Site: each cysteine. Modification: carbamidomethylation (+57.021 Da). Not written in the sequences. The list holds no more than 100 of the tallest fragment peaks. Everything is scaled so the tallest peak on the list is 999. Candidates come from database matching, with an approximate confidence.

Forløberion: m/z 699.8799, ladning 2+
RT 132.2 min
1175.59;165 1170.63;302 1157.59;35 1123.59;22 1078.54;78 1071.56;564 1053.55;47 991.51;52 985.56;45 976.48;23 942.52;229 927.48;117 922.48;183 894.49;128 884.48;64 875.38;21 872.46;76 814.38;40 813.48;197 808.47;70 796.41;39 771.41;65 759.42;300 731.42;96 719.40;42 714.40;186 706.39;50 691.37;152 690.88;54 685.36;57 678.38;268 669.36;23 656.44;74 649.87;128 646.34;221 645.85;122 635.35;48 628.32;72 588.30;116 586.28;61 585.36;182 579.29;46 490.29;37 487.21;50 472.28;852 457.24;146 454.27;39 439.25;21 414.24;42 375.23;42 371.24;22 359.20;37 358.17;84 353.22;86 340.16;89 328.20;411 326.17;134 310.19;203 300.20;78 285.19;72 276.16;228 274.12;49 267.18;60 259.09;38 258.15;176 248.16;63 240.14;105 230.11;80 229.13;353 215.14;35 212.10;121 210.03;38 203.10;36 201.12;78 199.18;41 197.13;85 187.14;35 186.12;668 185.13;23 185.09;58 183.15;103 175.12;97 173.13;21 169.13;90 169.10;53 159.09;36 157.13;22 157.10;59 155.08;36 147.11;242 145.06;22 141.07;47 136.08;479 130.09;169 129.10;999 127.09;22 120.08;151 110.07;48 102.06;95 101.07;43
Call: [+43.0058]-GKVEEVELPVEK - 0.99
Modified residues: carbamylation on the N-terminus | Error: +3.6 ppm | Matched intensity: 54% | Backbone bonds with an ion: 11 of 11 | Precursor neutral mass: 1397.745 Da | Residues whose order the peaks leave open: none
What each peak is: 102.06 [immonium E], 129.10 [y1-H2O+], 130.09 [y1-NH3+], 147.11 [y1+], 169.13 [int PV-CO], 197.13 [int PV], 212.10 [b2-NH3+], 229.13 [b2+], 258.15 [y2-H2O+], 259.09 [int EE], 276.16 [y2+], 300.20 [a3+], 310.19 [b3-H2O+], 326.17 [int PVE], 328.20 [b3+], 375.23 [y3+], 454.27 [y4-H2O+], 457.24 [b4+], 472.28 [y4+], 585.36 [y5+], 586.28 [b5+], 649.87 [y11++], 685.36 [b6+], 690.88 [prec-H2O++], 691.37 [prec-NH3++], 714.40 [y6+], 813.48 [y7+], 927.48 [b8+], 942.52 [y8+], 1053.55 [y9-H2O+], 1071.56 [y9+], 1123.59 [b10+], 1170.63 [y10+]
Likely co-fragmented peptide: RFPASSLYPSGSQTQIETK/3 at m/z 699.70, with 248.16 [y2+], 490.29 [y4+], 719.40 [y6+], 759.42 [b7+], 922.48 [b8+], 991.51 [y9+], 1078.54 [y10+], 1175.59 [y11+]

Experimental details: The sample was taken from Homo sapiens. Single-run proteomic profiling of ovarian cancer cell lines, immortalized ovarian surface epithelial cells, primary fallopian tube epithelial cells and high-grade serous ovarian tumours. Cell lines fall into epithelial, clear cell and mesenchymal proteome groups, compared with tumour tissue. The sample: material: cell line; strain: TYKNU. Enzymatic digestion was performed using trypsin. The method of fragmentation was HCD.